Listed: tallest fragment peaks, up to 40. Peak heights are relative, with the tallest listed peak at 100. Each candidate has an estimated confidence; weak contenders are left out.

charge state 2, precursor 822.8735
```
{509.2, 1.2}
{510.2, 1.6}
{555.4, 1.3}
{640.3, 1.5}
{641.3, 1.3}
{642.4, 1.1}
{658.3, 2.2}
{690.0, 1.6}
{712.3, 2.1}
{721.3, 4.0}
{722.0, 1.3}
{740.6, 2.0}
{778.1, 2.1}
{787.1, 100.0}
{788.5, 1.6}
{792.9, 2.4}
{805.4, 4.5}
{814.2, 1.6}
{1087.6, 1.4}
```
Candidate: unidentified
Measured neutral mass: 1643.732 Da

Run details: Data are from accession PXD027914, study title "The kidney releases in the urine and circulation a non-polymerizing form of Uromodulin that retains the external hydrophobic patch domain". Sample organism: Homo sapiens. Sample conditions: method: Orbitrap Fusion Lumos, chymotrypsin digest, CID. Protein cleavage by chymotrypsin. The peptide ions were fragmented by CID. Fragment tolerance: 0.5 m/z.